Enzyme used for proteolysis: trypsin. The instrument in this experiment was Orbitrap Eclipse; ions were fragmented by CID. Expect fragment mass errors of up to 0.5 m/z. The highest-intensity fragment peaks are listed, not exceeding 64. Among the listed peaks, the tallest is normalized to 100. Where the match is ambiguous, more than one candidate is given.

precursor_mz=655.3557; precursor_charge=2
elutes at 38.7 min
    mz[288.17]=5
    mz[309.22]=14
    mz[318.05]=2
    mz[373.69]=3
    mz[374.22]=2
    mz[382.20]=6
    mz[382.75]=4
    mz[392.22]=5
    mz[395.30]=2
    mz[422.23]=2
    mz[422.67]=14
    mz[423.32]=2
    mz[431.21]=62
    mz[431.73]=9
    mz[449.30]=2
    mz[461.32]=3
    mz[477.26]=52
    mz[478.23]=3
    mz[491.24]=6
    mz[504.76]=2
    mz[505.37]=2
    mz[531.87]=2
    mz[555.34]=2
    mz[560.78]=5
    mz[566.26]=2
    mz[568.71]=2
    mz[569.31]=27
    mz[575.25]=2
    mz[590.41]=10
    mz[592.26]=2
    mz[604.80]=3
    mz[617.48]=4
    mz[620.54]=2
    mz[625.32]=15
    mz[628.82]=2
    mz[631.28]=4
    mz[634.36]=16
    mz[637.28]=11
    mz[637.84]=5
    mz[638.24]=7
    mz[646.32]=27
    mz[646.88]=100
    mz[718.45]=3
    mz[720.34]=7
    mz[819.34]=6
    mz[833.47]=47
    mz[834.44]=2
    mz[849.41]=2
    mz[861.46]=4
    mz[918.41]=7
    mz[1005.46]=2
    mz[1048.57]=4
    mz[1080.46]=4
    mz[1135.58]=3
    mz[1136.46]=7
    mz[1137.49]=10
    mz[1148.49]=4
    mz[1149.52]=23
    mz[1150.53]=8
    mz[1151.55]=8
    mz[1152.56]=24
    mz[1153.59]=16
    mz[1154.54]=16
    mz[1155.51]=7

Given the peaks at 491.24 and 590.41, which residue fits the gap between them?
Taking the difference yields 99.17, in agreement with valine (V), residue mass 99.07.

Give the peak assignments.
477.26	y5
592.26	y6
720.34	y8
819.34	y9
918.41	y10
392.22	b1
491.24	b2
590.41	b3
718.45	b5
833.47	b6
1048.57	b9
1135.58	b10
575.25	y6-NH3
478.23	y5 iso1
834.44	b6 iso1

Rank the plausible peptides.
(tmtpro)-SVVGADGSASR (99%)